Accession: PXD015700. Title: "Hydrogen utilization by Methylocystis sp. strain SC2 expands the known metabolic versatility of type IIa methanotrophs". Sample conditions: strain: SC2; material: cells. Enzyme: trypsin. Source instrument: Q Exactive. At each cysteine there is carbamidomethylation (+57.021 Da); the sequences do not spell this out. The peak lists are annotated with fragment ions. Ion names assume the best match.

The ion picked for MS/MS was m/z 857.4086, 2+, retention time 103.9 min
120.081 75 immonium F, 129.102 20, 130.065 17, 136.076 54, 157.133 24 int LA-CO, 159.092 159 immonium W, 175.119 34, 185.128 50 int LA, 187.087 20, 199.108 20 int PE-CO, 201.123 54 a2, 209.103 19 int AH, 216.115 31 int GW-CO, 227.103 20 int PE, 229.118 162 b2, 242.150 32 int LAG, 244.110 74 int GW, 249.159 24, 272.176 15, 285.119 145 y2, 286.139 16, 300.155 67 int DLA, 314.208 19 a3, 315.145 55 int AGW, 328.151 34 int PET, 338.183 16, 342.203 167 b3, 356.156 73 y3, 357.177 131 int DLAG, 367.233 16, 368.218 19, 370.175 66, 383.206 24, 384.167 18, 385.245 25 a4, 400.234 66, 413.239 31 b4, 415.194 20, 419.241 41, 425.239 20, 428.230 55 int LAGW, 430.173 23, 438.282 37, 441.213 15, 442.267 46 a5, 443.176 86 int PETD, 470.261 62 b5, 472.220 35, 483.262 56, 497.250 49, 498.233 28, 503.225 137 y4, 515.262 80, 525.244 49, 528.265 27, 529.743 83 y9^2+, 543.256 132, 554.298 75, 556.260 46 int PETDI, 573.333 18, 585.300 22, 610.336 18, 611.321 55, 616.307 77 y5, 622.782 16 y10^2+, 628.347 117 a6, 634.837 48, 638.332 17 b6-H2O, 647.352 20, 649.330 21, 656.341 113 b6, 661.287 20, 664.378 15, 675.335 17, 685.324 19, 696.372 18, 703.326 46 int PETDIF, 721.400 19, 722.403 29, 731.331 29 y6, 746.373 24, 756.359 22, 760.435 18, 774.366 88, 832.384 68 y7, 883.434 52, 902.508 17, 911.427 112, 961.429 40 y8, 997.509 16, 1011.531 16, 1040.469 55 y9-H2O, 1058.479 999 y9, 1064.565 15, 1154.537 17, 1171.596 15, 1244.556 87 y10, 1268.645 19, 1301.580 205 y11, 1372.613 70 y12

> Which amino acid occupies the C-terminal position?
That is glutamate (E).

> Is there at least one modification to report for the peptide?
No, none.

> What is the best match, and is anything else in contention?
LDLAGWPETDIFAHE
Estimated probability: 99%